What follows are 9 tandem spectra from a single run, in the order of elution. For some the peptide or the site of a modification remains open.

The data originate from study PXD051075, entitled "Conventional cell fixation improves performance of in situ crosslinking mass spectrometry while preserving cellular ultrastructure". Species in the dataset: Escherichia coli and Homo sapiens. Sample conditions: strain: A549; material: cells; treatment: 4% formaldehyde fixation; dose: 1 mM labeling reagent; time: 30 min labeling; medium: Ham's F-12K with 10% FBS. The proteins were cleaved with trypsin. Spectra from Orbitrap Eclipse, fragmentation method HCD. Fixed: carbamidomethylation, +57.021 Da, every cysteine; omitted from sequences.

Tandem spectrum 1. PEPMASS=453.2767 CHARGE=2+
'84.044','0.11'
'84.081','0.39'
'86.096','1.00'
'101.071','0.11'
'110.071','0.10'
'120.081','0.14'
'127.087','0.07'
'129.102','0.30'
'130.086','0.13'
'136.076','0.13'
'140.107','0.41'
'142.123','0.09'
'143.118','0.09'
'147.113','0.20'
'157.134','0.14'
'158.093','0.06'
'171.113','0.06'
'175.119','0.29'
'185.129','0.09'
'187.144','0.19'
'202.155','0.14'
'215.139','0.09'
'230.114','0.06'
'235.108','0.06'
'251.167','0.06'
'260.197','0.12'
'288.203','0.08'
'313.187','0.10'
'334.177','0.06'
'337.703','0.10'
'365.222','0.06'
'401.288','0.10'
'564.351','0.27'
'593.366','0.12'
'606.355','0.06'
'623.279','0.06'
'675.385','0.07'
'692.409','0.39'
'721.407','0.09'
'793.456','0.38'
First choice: K(+56.03)QSFVLK [low, 45%]; else something else [low, 55%]
Fragment assignments:
imm. Q-NH3: 84.04
imm. K-NH3: 84.08
imm. L/I: 86.10
imm. Q: 101.07
imm. F: 120.08
y1-H2O: 129.10
y1-NH3: 130.09
y1: 147.11
a1: 157.13
y2: 260.20
b2: 313.19
internal SFV: 334.18
y5: 593.37

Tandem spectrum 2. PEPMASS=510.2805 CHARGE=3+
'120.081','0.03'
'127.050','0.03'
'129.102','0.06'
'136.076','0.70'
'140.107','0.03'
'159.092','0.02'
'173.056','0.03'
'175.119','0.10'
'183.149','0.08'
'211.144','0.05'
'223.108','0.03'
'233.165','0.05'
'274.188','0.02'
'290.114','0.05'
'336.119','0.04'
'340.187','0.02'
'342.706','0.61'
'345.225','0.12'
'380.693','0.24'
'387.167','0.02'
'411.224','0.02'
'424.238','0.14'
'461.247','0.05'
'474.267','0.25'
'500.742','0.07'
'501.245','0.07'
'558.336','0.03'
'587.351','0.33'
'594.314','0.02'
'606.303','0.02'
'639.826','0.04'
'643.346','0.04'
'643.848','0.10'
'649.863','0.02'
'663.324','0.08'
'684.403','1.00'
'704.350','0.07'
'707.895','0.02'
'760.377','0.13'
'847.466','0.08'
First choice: ELRPFSNPELGLR isolated at M+1 [very low, 35%]; else MVDREQLVQK(+56.03)AR [very low, 20%]; else something else [low, 45%]
Another sequence also explains some of the peaks.
Fragment assignments under the best match:
imm. F: 120.08
y1: 175.12
internal PEL: 340.19
y6 2+: 342.71
y3: 345.23
y5: 587.35
y6: 684.40

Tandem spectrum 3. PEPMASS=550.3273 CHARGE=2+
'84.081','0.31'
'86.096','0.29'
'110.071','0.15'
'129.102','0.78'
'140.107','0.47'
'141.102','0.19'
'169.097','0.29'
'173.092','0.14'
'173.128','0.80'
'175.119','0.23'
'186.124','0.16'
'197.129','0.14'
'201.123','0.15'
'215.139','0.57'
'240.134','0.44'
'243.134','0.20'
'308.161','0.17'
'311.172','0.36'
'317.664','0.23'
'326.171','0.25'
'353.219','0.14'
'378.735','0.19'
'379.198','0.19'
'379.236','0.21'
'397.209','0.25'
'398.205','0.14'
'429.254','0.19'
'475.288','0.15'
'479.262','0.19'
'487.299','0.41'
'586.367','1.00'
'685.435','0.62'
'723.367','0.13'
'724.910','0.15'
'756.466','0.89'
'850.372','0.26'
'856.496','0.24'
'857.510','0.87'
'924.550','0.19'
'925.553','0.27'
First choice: ELTAVVQK(+56.03)R [high, 90%]
Precursor mass error: +0.3 ppm; Bond coverage: 6 of 8; From protein: Small ribosomal subunit protein uS3 (RPS3, P23396); Order taken from the database: E1-L2, Q7-K8
Fragment assignments:
imm. L/I: 86.10
internal TA: 173.09
y1: 175.12
a2: 215.14
b2: 243.13
b3-H2O: 326.17
b4-H2O: 397.21
y3: 487.30
y4: 586.37
y5: 685.44
y6: 756.47

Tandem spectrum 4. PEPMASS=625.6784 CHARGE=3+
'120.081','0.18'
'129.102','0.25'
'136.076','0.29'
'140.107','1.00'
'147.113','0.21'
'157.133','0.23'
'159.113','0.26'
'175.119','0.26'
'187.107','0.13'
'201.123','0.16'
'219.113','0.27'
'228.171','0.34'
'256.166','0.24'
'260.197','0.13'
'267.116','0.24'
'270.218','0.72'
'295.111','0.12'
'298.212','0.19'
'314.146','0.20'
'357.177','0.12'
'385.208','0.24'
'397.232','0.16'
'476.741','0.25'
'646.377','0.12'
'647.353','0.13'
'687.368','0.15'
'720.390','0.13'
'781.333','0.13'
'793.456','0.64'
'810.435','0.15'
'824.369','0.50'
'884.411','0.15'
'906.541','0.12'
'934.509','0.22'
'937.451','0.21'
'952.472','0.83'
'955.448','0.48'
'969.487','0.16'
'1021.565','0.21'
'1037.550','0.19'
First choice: K(+56.03)AEVEGK(+56.03)DLPEHAVLK [low, 40%]; else something else [low, 60%]
Fragment assignments:
y1-H2O: 129.10
y1: 147.11
a1: 157.13
a2: 228.17
b2: 256.17
y2: 260.20
internal GK(+56.03)D: 357.18
b3: 385.21
y7 2+: 397.23
internal PEHAVL: 647.35
y12-H2O 2+: 687.37
y7: 793.46
y14 2+: 810.44
y8: 906.54
b8: 969.49
y9: 1021.57

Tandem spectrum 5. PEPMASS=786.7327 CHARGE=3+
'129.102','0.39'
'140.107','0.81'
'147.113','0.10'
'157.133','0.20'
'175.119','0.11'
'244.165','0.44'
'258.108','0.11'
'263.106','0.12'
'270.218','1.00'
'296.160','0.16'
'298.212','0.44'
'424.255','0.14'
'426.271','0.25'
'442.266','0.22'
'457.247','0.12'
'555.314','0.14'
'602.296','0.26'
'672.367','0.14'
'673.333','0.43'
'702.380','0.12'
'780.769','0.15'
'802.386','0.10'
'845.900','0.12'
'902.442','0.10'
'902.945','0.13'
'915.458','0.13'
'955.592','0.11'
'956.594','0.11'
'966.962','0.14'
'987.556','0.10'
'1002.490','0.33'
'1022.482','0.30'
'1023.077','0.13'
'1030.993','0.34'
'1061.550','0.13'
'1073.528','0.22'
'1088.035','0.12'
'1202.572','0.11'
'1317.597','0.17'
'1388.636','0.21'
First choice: K(+56.03)LQELSSKADEASELACPTPK [high, 90%]
Precursor mass error: -0.9 ppm; Bond coverage: 16 of 20; From protein: Fatty acid synthase (FASN, P49327); Order taken from the database: K1-L2, S7-K8, E14-L15, P18-T19
Fragment assignments:
y1-H2O: 129.10
y1: 147.11
a1: 157.13
y2: 244.17
internal QE: 258.11
a2: 270.22
internal PTP: 296.16
b2: 298.21
y4-H2O: 424.26
b3: 426.27
y4: 442.27
b4: 555.31
y5: 602.30
y6: 673.33
y15 2+: 802.39
y16 2+: 845.90
y17 2+: 902.44
y17 2+ M+1: 902.95
y8: 915.46
y18 2+: 966.96
y9: 1002.49
y19-NH3 2+: 1022.48
y19 2+: 1030.99
y10: 1073.53
y11: 1202.57
y12: 1317.60
y13: 1388.64

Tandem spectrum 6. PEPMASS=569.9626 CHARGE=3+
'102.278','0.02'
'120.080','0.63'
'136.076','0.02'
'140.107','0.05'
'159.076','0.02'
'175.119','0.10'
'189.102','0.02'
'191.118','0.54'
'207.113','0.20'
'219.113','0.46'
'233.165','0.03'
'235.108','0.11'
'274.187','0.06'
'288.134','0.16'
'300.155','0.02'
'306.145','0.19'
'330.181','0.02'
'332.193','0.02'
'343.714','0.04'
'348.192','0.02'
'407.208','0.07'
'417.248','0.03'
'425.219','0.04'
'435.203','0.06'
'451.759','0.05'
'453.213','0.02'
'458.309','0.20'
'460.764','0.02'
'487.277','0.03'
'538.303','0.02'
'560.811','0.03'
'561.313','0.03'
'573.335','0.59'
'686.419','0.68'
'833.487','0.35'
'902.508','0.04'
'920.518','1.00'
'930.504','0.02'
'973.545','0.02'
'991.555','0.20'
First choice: CSQAVYAAEKVIGAGK(+56.03) [low, 40%]; else something else [low, 60%]
Fragment assignments:
imm. Y: 136.08

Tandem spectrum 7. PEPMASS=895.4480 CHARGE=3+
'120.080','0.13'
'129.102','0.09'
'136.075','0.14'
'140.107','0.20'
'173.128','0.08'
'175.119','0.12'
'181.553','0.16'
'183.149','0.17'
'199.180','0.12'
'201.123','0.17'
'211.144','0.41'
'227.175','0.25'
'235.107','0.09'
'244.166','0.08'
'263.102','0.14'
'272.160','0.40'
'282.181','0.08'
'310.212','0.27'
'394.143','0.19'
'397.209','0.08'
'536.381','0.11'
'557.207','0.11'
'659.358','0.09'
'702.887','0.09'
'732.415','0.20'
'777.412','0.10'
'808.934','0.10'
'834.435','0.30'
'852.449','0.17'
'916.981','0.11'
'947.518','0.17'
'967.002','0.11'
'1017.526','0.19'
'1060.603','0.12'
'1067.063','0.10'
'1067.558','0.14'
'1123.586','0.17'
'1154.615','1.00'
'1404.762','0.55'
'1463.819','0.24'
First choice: DFMYVSQDPK(+56.03)DQLLLGPTYATPK isolated at M+1 [low, 40%]; else something else [low, 60%]
Fragment assignments:
imm. F: 120.08
y1-H2O: 129.10
imm. Y: 136.08
a2: 235.11
y2: 244.17
b2: 263.10
b3: 394.14
internal DPK(+56.03): 397.21
b4: 557.21
y7: 777.41
y8: 834.44
y9: 947.52
y10: 1060.60

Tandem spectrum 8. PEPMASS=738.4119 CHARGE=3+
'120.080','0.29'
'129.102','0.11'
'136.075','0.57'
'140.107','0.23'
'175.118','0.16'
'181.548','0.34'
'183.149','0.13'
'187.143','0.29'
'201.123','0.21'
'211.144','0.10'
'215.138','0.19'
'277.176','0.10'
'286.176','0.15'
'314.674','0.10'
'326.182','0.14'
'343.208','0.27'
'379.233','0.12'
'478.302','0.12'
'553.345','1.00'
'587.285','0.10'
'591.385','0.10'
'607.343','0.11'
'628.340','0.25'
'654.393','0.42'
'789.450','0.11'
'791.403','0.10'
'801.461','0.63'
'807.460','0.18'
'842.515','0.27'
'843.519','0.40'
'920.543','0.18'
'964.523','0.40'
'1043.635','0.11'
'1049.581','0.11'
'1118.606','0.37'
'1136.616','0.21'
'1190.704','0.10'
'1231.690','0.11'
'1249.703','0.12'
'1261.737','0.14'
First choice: LPPK(+56.03)VESLESLYFTPIPAR [very low, 30%]; else something else [moderate, 70%]
Fragment assignments:
imm. F: 120.08
imm. Y: 136.08
y1: 175.12
a2: 183.15
internal SL: 201.12
b2: 211.14
y5 2+: 277.18
y3-NH3: 326.18
y3: 343.21
internal PPK(+56.03): 379.23
internal PPK(+56.03)V: 478.30
y5: 553.35
b5: 591.39
internal PPK(+56.03)VE: 607.34
y6: 654.39
b7-H2O: 789.45
y7: 801.46
b7: 807.46
b8: 920.54
y8: 964.52
b9: 1049.58
b10-H2O: 1118.61
b10: 1136.62
b11-H2O: 1231.69
b11: 1249.70

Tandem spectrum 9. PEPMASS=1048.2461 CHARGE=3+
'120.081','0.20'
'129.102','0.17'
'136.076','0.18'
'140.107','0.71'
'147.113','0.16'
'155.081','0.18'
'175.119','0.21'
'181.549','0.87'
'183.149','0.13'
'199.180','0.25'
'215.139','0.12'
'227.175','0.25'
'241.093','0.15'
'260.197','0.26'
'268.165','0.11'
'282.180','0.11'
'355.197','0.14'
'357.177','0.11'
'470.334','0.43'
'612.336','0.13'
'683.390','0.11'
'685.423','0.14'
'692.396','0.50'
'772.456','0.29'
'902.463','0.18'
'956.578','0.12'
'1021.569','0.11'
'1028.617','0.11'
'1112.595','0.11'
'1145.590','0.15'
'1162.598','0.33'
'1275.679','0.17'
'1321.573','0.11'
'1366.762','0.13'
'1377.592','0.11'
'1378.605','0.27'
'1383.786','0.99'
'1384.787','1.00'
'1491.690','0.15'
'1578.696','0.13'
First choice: ILTSVDQYLELIGNSLPGTTAK(+56.03)SGSAPILK [low, 40%]; else something else [low, 60%]
Fragment assignments:
y1-H2O: 129.10
imm. Y: 136.08
y1: 147.11
internal PG: 155.08
a2: 199.18
internal LT: 215.14
b2: 227.18
y2: 260.20
internal LPG: 268.17
internal API: 282.18
internal SLPG: 355.20
internal PGTT: 357.18
y4: 470.33
internal PGTTAK(+56.03): 612.34
y14-H2O 2+: 683.39
y7: 685.42
y14 2+: 692.40
y8: 772.46
b8-H2O: 902.46
y9: 956.58
b10: 1162.60
b11: 1275.68
y14-NH3: 1366.76
y14: 1383.79
y14 M+1: 1384.79